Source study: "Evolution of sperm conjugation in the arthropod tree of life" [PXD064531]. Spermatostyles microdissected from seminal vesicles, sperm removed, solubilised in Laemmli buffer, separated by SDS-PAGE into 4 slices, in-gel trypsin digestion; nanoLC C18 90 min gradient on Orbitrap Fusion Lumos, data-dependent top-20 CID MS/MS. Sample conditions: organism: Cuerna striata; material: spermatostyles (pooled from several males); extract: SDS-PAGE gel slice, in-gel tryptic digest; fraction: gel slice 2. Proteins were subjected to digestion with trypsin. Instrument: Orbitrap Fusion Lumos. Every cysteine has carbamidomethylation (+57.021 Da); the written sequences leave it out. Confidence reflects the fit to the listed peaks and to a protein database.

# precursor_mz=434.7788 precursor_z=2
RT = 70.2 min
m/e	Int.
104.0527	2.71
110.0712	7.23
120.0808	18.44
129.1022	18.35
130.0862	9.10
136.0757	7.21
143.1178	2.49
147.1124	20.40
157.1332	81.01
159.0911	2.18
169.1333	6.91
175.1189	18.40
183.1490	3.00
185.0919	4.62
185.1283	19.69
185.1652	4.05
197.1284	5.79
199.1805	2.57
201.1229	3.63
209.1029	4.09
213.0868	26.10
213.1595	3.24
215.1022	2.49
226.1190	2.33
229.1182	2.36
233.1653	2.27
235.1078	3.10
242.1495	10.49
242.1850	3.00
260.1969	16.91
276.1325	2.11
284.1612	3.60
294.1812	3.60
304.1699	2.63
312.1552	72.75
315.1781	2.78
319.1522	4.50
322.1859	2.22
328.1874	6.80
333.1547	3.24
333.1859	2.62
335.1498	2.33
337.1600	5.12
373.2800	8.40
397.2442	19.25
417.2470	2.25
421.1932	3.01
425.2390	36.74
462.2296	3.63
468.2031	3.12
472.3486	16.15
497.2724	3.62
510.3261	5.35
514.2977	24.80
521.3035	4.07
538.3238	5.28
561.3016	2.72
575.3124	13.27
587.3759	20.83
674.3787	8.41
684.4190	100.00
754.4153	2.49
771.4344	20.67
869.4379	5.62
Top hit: ALPDVIIK
Confidence: 99%
Other possibilities: nothing close
Theoretical neutral mass: 867.5430 Da
Error: +0.1 ppm
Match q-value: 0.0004
Source protein: Uncharacterized protein (g.7156, A0A1B6FAD1)
Location: 537-544
Observed mass: 867.543 Da
Stretches of unproven order: A1-L2
Annotation:
129.1022	y1-H2O
130.0862	y1-NH3
147.1124	y1
157.1332	a2
185.1283	b2
242.1850	y2-H2O
260.1969	y2
312.1552	internal-PDV
328.1874	internal-DVI
373.2800	y3
425.2390	internal-LPDV
472.3486	y4
538.3238	internal-PDVII
587.3759	y5